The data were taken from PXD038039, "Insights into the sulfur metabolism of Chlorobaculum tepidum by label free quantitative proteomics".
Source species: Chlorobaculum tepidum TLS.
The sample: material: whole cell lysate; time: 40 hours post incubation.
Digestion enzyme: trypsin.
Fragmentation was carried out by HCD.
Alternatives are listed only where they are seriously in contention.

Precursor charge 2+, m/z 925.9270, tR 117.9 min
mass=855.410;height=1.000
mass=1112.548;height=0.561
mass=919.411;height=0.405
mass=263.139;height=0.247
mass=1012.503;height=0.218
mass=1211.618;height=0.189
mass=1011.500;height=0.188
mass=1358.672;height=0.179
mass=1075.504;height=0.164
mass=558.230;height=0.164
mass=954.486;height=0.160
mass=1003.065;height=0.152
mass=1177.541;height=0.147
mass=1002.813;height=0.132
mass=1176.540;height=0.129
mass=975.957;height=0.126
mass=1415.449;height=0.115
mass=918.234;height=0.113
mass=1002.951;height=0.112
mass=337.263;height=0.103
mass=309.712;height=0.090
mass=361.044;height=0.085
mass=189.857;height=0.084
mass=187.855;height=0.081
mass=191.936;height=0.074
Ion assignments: 919.411 -> y7, 1075.504 -> y9, 1176.540 -> y10, 855.410 -> y7-CH4SO, 954.486 -> y8-CH4SO, 1112.548 -> y10-CH4SO, 1211.618 -> y11-CH4SO, 558.230 -> b7-H2O, 1011.500 -> b12-H2O, 1012.503 -> b12-H2O 13C, 1177.541 -> y10 13C
Top hit: GADGGAFVTGVPWQGM[+15.9949]ER
Conf.: 0.60
Neutral mass: 1849.839 Da